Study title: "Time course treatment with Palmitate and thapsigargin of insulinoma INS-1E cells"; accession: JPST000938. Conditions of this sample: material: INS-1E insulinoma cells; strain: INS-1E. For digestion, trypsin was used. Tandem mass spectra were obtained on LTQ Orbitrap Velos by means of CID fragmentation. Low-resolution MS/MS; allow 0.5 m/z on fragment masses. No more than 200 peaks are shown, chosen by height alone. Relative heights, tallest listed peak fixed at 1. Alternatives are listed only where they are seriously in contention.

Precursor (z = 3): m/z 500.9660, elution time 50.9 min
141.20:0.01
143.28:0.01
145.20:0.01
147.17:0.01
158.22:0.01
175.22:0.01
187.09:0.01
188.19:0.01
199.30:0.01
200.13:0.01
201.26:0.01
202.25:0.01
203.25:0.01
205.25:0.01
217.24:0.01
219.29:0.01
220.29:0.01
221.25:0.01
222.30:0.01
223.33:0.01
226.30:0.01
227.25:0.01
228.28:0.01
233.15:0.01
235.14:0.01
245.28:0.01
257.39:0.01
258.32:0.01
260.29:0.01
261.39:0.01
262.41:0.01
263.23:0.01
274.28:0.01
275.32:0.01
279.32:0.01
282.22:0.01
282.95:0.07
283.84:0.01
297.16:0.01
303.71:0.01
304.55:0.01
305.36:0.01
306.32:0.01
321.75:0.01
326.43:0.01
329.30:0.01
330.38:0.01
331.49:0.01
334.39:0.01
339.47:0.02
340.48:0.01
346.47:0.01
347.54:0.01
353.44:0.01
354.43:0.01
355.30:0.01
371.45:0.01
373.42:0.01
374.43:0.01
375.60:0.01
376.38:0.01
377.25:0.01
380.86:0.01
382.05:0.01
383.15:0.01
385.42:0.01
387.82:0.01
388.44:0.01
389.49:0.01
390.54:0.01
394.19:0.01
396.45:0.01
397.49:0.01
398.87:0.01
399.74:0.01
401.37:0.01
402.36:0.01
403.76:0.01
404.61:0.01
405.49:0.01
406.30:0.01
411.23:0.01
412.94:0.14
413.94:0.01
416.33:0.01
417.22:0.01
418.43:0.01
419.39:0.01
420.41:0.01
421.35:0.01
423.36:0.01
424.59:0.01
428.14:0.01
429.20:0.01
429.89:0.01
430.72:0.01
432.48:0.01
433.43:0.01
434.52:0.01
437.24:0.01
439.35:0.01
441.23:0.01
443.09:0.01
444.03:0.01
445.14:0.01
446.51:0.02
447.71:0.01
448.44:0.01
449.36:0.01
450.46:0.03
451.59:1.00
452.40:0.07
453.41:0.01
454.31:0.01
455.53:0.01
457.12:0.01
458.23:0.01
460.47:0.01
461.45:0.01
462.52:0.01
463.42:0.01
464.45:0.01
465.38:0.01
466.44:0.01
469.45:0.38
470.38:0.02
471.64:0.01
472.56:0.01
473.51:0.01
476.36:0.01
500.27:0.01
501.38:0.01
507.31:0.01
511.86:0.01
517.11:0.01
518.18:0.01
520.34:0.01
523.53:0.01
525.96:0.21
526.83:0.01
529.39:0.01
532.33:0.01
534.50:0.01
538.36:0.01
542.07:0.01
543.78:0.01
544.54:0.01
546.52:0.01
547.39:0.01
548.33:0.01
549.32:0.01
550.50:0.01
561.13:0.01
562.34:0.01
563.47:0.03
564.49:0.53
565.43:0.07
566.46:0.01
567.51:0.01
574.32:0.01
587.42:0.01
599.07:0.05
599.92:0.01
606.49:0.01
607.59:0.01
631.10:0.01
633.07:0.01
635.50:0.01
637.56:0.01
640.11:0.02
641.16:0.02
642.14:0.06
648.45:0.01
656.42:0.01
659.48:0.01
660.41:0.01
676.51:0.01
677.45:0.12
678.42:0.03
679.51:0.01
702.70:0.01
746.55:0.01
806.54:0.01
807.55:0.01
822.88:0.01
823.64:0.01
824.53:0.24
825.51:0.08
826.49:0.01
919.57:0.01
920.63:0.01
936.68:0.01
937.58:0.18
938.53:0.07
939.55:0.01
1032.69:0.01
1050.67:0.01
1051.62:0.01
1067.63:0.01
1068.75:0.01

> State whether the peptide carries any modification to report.
Yes, the peptide carries an iTRAQ 8-plex tag on the N-terminus and an iTRAQ 8-plex tag on K8.

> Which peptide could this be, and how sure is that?
[+304.2054]-DAADFLLK[+304.2054]
Confidence in the match: confident, 99%

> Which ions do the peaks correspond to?
  451.59 y(1)
  564.49 y(2)
  469.45 b(6) 2+
  824.53 b(5)
  525.96 b(7) 2+
  937.58 b(6)
  412.94 b(5) 2+ or y(4) 2+
  677.45 b(4)
  825.51 b(5) isotope
  938.53 b(6) isotope
  565.43 y(2) isotope
  452.40 y(1) isotope
  282.95 y(2) 2+
  678.42 b(4) isotope